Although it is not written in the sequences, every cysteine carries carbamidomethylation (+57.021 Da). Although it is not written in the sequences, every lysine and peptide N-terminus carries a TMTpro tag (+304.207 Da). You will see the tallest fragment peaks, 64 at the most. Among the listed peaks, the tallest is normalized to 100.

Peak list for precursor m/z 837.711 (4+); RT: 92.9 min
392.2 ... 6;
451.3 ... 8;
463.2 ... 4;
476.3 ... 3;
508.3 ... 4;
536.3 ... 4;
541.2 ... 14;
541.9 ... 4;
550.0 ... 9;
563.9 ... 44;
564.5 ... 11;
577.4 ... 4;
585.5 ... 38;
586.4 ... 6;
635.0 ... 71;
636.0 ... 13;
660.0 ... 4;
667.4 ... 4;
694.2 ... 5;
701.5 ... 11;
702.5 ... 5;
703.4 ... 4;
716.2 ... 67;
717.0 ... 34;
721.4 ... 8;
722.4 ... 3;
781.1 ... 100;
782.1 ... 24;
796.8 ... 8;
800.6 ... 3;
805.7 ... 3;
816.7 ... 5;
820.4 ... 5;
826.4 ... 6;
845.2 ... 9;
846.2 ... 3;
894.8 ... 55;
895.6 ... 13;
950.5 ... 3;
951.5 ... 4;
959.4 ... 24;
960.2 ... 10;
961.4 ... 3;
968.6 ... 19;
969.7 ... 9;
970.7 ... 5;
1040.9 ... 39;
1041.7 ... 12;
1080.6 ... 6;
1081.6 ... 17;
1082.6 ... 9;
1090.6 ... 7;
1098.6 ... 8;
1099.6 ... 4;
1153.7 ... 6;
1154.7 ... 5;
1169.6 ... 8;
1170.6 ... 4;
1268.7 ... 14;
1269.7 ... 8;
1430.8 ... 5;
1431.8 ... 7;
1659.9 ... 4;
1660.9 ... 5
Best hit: DMETIGFAVYEVPPELVGQPAVHLK (confidence 99%)
Mods: only the fixed ones | Monoisotopic mass: 3346.8132 Da | Species: Homo sapiens
Identified fragments:
* 392.2 = a1
* 451.3 = y1
* 550.0 = b7^2+
* 563.9 = y13^3+
* 564.5 = y2
* 577.4 = y8^2+
* 585.5 = b8^2+
* 635.0 = b9^2+
* 701.5 = y3
* 702.5 = y3 13C
* 781.1 = b11^2+
* 796.8 = y12^2+
* 800.6 = y4
* 845.2 = y13^2+
* 894.8 = y14^2+
* 951.5 = b6
* 959.4 = y15^2+
* 968.6 = y6
* 969.7 = y6 13C
* 1040.9 = y16^2+
* 1080.6 = b7-18
* 1098.6 = b7
* 1099.6 = b7 13C
* 1153.7 = y8
* 1154.7 = y8 13C
* 1169.6 = b8
* 1170.6 = b8 13C
* 1268.7 = b9
* 1269.7 = b9 13C
* 1431.8 = b10
* 1659.9 = b12
* 1660.9 = b12 13C

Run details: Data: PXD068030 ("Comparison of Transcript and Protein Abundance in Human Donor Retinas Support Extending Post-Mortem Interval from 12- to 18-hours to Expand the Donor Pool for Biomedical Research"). Species: Homo sapiens. Conditions of this sample: material: retina (macular punch inferior to fovea); mixed in multiplex: post-mortem interval 12 h and 18 h, 7 donors; fraction: high pH fraction 29% acetonitrile. Enzyme: trypsin. Instrument = Orbitrap Eclipse; fragmentation = CID. Fragments were measured at unit resolution, so match them within 0.5 m/z.